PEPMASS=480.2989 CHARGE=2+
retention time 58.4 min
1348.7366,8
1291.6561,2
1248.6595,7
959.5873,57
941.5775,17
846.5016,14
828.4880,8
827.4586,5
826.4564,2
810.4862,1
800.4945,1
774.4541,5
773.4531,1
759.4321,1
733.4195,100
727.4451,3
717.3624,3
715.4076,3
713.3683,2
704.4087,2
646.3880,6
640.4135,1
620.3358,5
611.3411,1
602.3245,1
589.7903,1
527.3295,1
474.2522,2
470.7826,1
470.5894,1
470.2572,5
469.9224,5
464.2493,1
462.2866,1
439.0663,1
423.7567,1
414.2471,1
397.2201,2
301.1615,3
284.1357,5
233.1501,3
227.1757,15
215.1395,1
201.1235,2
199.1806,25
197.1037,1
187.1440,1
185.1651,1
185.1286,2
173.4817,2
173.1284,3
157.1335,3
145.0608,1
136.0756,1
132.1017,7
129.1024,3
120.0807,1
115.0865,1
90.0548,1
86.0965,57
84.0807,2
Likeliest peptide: LLSGRISTL (99%)
Mods: none | Calculated monoisotopic mass: 958.5811 Da | Mass error: +2.2 ppm | Matched intensity: 74% | Bonds covered: 7 of 8 | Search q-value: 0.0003 | Residues the ladder does not order: G4-R5
Ion assignments:
86.10,imm. L/I
132.10,y1
145.06,internal-SG
173.13,internal-LS-CO
199.18,a2
201.12,internal-LS
215.14,y2-H2O
227.18,b2
233.15,y2
301.16,internal-SGR
414.25,internal-LSGR
423.76,y8^2
527.33,b5
640.41,b6
646.39,y6
715.41,y7-H2O
727.45,b7
733.42,y7
800.49,a8
810.49,b8-H2O
828.49,b8
846.50,y8
959.59,precursor

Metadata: Sample source (organism): Homo sapiens. Sample conditions: run type: fraction series; strain: SK-N-MC expressing HLA-A*02:01; material: cells; health: Ewing sarcoma; treatment: untreated; extract: HLA class I peptides (bb7.2 immunoprecipitation); fraction: 1. Measurement was carried out with no protease digestion. Measurements were performed with Orbitrap Fusion as the instrument.